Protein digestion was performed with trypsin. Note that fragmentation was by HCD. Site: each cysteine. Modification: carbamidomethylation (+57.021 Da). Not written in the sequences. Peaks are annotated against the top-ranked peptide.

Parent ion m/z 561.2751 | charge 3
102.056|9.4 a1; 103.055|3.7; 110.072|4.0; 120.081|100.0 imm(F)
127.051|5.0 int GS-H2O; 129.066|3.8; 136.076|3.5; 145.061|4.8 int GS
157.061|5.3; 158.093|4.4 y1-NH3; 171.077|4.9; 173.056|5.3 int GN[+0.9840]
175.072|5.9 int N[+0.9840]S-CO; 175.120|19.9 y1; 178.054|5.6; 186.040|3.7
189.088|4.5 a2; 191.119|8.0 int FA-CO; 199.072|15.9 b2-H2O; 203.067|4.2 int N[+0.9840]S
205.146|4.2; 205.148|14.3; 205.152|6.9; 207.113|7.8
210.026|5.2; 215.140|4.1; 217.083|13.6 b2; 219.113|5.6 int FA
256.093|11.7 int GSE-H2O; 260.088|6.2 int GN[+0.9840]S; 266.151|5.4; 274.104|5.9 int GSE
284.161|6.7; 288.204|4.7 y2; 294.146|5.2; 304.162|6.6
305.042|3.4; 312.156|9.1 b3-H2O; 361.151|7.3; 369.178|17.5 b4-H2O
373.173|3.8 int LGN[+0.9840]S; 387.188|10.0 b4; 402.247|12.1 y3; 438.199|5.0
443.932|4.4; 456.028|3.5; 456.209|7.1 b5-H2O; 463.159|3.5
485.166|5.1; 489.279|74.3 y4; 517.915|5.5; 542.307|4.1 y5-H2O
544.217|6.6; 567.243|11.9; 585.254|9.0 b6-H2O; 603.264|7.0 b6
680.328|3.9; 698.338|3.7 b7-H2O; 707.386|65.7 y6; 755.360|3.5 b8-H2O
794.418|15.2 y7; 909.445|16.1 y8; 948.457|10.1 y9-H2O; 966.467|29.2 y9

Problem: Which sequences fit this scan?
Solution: ESIGSELGN[+0.9840]SFASNIR [near certain, 99%]

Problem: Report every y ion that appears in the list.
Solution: y1, y2, y3, y4, y6, y7, y8 and y9.

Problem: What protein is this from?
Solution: Zinc finger MYM-type protein 4 (ZMYM4, Q5VZL5), residues 233 to 248.

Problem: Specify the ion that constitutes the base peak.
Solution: The peak at m/z 120.081 is imm(F): the immonium ion of phenylalanine.